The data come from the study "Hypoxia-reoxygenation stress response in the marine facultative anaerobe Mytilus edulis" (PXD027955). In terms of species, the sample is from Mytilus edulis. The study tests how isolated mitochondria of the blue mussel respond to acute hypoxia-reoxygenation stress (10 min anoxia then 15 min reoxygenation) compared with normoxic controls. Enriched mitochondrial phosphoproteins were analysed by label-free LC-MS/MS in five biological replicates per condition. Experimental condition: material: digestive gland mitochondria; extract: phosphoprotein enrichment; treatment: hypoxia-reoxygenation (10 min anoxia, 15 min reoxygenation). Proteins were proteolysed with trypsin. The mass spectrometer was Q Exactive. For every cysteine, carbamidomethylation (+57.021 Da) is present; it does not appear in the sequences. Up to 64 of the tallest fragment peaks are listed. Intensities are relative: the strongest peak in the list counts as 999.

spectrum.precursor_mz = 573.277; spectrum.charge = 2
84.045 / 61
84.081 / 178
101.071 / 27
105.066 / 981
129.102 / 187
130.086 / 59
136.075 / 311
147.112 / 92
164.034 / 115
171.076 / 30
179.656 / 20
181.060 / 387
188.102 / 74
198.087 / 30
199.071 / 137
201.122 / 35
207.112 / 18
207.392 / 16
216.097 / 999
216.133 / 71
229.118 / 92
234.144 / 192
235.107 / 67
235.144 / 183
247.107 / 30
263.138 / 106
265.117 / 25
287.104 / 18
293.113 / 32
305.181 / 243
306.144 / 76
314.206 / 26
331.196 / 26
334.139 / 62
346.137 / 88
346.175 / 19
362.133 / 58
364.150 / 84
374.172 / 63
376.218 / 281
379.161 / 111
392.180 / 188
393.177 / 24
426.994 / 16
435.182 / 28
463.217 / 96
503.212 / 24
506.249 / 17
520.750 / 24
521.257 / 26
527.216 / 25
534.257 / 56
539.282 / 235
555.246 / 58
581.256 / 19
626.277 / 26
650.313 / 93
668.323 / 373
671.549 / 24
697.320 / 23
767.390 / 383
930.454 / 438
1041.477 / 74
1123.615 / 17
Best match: SQYVEYAASK
Probability correct: 0.99
Modified residues: none; Chemical formula: C51H76N12O18; Matched intensity: 75%; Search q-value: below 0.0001; Taxon: Mytilus edulis
Peak labels: y1 = 147.112 | y2 = 234.144 | y3 = 305.181 | y4 = 376.218 | y5 = 539.282 | y6 = 668.323 | y7 = 767.390 | y8 = 930.454 | b2 = 216.097 | b3 = 379.161 | y1-H2O = 129.102 | y1-NH3 = 130.086 | y2-H2O = 216.133 | y6-H2O = 650.313 | y9-NH3 = 1041.477 | y9-H2O++ = 520.750 | b2-H2O = 198.087 | b2-NH3 = 199.071 | b3-NH3 = 362.133 | a2 = 188.102 | internal-VE-CO = 201.122 | internal-YA-CO = 207.112 | internal-VE = 229.118 | internal-YA = 235.107 | internal-YV-CO = 235.144 | internal-YV = 263.138 | internal-EY-CO = 265.117 | internal-EY = 293.113 | internal-YAA = 306.144 | internal-EYA-H2O = 346.137 | internal-EYA = 364.150 | internal-YVE-H2O = 374.172 | internal-YVE = 392.180 | internal-YAAS = 393.177 | internal-VEYA = 463.217 | internal-YVEY = 555.246 | E-H2O immonium = 84.045 | K-NH3 immonium = 84.081 | Q immonium = 101.071 | Y immonium = 136.075